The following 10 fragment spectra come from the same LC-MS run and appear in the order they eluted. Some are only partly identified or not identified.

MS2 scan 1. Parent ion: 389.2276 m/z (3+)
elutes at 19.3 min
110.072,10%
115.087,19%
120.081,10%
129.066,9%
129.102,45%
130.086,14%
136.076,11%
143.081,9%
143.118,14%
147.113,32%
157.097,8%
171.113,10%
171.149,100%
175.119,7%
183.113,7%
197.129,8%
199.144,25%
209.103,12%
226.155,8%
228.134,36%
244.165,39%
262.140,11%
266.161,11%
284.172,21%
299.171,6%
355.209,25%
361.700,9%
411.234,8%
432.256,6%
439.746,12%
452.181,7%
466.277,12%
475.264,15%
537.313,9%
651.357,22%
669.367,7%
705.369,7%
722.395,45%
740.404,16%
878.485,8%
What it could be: no reliable match

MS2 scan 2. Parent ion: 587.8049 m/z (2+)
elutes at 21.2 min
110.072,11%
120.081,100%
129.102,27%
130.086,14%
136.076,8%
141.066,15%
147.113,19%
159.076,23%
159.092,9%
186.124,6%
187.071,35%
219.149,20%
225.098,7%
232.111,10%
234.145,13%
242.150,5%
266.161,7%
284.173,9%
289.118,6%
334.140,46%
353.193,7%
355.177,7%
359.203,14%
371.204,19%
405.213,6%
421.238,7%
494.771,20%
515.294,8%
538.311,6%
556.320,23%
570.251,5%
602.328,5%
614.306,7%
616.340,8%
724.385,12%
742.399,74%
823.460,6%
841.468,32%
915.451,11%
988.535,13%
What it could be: {"GEFVWK[Carbamidomethyl]SHK": "90%"}
Monoisotopic mass: 1173.5931 Da | Error: +1.8 ppm | Share of listed intensity explained: 78% | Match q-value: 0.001 | Organism: Homo sapiens | Order not shown by the fragments: G1-E2
Fragment ions: immonium H = 110.072, immonium F = 120.081, y1-H2O = 129.102, y1-NH3 = 130.086, y1 = 147.113, a2 = 159.076, immonium W = 159.092, b2 = 187.071, int(SH) = 225.098, y2-H2O = 266.161, y2 = 284.173, b3 = 334.140, y3-H2O = 353.193, y3 = 371.204, y6++ = 421.238, y7++ = 494.771, y4-H2O = 538.311, y4 = 556.320, y5-H2O = 724.385, y5 = 742.399, y6-H2O = 823.460, y6 = 841.468, y7 = 988.535

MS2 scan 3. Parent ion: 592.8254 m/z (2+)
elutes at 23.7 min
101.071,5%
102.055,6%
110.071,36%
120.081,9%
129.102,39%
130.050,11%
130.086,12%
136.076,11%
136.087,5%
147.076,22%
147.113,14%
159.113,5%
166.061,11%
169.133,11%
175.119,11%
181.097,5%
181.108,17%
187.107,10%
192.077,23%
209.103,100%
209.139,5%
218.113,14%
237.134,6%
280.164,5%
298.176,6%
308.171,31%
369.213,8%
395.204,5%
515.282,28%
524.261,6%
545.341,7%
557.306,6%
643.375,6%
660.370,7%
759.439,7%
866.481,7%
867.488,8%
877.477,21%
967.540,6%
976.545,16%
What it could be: {"AHVSFKPTVAQ": "99%"}
Monoisotopic mass: 1183.6350 Da | Error: +1.1 ppm | Share of listed intensity explained: 68% | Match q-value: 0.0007 | Organism: Homo sapiens | Order not shown by the fragments: P7-V9
Fragment ions: immonium Q = 101.071, immonium H = 110.071, immonium F = 120.081, y1-NH3 = 130.050, y1 = 147.076, int(VS-CO) = 159.113, a2 = 181.108, int(VS) = 187.107, b2 = 209.103, int(HV-CO) = 209.139, y2 = 218.113, int(HV) = 237.134, int(PTV-H2O) = 280.164, int(PTV) = 298.176, b3 = 308.171, int(PTVA) = 369.213, b4 = 395.204, y5 = 515.282, b5-H2O = 524.261, y10++ = 557.306, y6 = 643.375, y8 = 877.477, b9 = 967.540, y9 = 976.545

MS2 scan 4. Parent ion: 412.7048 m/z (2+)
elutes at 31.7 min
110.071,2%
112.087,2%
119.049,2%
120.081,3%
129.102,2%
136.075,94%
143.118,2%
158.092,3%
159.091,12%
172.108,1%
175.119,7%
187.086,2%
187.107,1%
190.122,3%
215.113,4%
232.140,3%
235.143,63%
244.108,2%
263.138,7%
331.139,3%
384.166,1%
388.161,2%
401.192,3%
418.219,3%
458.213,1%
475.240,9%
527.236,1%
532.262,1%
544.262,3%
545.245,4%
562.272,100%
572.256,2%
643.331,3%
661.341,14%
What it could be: {"YVSGWGR": "99%"}
Monoisotopic mass: 823.3977 Da | Error: -3.2 ppm | Share of listed intensity explained: 94% | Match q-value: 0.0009 | Order not shown by the fragments: none
Fragment ions: immonium R-NH3 = 112.087, immonium Y = 136.075, y1-NH3 = 158.092, immonium W = 159.091, y1 = 175.119, int(VS) = 187.107, y2-NH3 = 215.113, y2 = 232.140, a2 = 235.143, int(GW) = 244.108, b2 = 263.138, int(SGW) = 331.139, int(SGWG) = 388.161, y3-NH3 = 401.192, y3 = 418.219, y4-NH3 = 458.213, y4 = 475.240, y5-H2O = 544.262, y5-NH3 = 545.245, y5 = 562.272, y6-H2O = 643.331, y6 = 661.341

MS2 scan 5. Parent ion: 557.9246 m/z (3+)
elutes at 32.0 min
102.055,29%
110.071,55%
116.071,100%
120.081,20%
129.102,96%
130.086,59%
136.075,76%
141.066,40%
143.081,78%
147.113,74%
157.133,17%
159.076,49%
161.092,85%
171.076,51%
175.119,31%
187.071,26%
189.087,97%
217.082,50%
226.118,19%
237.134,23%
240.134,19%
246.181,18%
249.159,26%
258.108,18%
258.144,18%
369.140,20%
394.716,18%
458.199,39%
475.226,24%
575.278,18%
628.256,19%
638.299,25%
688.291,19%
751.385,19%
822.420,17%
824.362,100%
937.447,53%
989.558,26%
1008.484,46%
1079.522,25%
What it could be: {"STSESTAALGC[Glutathione]LVK": "85%"}
Monoisotopic mass: 1670.7491 Da | Error: +1.7 ppm | Share of listed intensity explained: 46% | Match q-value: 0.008 | Order not shown by the fragments: S1-T2, S3-T6, G10-L12
Fragment ions: immonium E = 102.055, y1-H2O = 129.102, y1-NH3 = 130.086, y1 = 147.113, a2 = 161.092, b2-H2O = 171.076, b2 = 189.087, y2 = 246.181, b3-H2O = 258.108, y5 = 824.362, y6 = 937.447, y7 = 1008.484, y8 = 1079.522

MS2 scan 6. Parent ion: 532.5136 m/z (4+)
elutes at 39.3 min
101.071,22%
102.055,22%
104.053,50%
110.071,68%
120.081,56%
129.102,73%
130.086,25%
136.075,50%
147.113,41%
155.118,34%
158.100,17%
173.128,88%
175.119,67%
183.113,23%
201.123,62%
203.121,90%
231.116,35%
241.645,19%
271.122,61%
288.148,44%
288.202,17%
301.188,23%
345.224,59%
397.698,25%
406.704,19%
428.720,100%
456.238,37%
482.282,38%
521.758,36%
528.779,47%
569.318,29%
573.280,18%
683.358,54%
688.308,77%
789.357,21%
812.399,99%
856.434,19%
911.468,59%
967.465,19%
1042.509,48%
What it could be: unidentified

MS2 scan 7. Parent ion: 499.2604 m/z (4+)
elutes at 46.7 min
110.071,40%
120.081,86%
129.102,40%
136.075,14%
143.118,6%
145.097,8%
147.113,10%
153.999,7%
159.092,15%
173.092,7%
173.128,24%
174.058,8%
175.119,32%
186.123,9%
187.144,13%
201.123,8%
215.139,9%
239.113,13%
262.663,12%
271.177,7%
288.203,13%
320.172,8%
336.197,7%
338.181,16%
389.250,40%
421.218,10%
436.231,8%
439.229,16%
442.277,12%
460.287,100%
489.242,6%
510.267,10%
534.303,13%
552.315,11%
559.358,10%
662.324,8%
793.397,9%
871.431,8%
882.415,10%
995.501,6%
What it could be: {"SLHTLFGDKLC[Cysteinyl]TVATLR": "85%"}
Monoisotopic mass: 1993.0125 Da | Error: -0.0 ppm | Share of listed intensity explained: 77% | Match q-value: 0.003 | Organism: Homo sapiens | Order not shown by the fragments: S1-L2, F6-D8, C11-T12
Fragment ions: immonium H = 110.071, immonium F = 120.081, int(AT-CO) = 145.097, int(AT) = 173.092, a2 = 173.128, y1 = 175.119, y3-H2O++ = 186.123, int(TL-CO) = 187.144, b2 = 201.123, int(TL) = 215.139, int(HT) = 239.113, y2-NH3 = 271.177, y2 = 288.203, b3-H2O = 320.172, b3 = 338.181, y3 = 389.250, b4-H2O = 421.218, b4 = 439.229, y4-H2O = 442.277, y4 = 460.287, b5-H2O = 534.303, b5 = 552.315, y5 = 559.358, b8 = 871.431, y7 = 882.415, y8 = 995.501

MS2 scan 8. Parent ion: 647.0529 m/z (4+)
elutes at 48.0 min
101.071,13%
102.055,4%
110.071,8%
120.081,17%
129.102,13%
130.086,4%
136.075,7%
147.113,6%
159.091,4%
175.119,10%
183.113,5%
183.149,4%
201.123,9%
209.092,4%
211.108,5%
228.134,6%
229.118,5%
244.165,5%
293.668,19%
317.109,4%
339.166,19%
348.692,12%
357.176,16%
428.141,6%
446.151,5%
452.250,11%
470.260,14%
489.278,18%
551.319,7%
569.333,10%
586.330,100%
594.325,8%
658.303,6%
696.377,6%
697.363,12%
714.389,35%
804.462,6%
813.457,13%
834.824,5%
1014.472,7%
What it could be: {"KGDTFSC[Glutathione]MVGHEALPLAFTQK": "30%"}
Fragment ions: immonium Q = 101.071, immonium E = 102.055, immonium H = 110.071, immonium F = 120.081, y1-H2O = 129.102, y1-NH3 = 130.086, y1 = 147.113, y5 = 594.325, y7 = 804.462, b13++ = 834.824

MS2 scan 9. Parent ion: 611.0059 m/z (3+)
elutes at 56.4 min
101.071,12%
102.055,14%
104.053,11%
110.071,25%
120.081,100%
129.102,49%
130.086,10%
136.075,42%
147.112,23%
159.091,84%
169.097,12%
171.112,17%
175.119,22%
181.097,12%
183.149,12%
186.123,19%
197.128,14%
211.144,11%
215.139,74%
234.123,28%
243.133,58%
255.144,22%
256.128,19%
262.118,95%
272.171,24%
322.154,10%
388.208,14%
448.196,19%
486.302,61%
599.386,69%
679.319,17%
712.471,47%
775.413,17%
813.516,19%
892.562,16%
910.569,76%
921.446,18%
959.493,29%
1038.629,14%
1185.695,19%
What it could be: {"LEMSK[Carbamidomethyl]FQPTLLTLPR": "35%"}
Fragment ions: immonium Q = 101.071, immonium E = 102.055, immonium M = 104.053, immonium F = 120.081, y1 = 175.119, int(LP-CO) = 183.149, int(LP) = 211.144, a2 = 215.139, b2 = 243.133, y2-NH3 = 255.144, y2 = 272.171, y4 = 486.302, y5 = 599.386, y6 = 712.471, y7 = 813.516, y8-H2O = 892.562, y8 = 910.569, b7 = 921.446, y9 = 1038.629, y10 = 1185.695

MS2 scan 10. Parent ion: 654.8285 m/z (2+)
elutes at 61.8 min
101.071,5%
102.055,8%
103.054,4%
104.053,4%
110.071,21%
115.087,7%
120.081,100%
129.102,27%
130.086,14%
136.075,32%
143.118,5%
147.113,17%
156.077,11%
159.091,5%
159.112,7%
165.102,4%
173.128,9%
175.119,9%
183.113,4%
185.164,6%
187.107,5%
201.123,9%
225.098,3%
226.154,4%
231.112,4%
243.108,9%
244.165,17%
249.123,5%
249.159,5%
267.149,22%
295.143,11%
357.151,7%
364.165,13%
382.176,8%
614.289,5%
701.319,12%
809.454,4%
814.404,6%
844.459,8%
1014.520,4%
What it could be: {"FFSLLSGSLNSH": "90%"}
Monoisotopic mass: 1307.6510 Da | Error: -6.5 ppm | Share of listed intensity explained: 55% | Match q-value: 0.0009 | Organism: Homo sapiens | Order not shown by the fragments: G7-L9
Fragment ions: immonium H = 110.071, immonium F = 120.081, y1 = 156.077, int(SL-CO) = 173.128, int(SL-H2O) = 183.113, int(SL) = 201.123, y2-H2O = 225.098, y2 = 243.108, a2 = 267.149, b2 = 295.143, y3 = 357.151, b3-H2O = 364.165, b3 = 382.176, y6 = 614.289, y7 = 701.319, y8 = 814.404, y10 = 1014.520

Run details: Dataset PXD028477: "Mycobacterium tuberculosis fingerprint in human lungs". Organisms in this study: Homo sapiens and Mycobacterium tuberculosis H37Rv. Enzymatic digestion was performed using trypsin. For these measurements the instrument was Q Exactive HF-X.